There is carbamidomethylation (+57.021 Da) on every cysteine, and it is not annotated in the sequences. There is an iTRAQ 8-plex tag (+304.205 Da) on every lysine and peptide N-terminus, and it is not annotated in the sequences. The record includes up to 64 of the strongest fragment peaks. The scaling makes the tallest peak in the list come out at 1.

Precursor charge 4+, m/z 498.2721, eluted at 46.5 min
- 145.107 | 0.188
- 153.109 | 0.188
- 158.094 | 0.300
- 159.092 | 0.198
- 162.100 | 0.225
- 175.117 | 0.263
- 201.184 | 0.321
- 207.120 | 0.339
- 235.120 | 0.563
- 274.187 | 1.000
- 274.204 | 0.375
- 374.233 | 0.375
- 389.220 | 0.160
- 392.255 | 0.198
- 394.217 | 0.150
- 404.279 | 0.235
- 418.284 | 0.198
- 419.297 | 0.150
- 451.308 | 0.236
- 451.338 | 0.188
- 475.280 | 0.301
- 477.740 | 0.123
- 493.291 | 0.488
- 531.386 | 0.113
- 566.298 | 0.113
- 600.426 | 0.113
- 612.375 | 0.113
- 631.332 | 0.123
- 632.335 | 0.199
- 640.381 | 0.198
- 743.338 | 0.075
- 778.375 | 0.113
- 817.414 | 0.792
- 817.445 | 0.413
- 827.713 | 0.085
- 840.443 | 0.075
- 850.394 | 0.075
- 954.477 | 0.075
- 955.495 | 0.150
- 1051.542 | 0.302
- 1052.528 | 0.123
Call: STFLSVPHWIEDVR
Certainty: confident, 99%
Precursor mass error: -1.7 ppm; Share of listed intensity explained: 48%; Bond coverage: 8 of 13; Precursor neutral mass: 1989.059 Da
Assignments: 158.094 (y(1)-NH3), 159.092 (immonium W), 175.117 (y(1)), 235.120 (internal-PH), 274.187 (y(2)), 389.220 (y(3)), 475.280 (b(2)-H2O), 477.740 (y(7)^2), 493.291 (b(2)), 612.375 (a(3)), 631.332 (y(5)), 817.414 (y(6)), 954.477 (y(7)), 1051.542 (y(8))

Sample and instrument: The sample comes from Felis catus. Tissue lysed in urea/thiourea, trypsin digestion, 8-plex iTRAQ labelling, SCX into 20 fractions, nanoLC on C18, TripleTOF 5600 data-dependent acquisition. Sample conditions: time: 7 days post-infection. Protein cleavage by trypsin. The peptides were measured on TripleTOF 5600.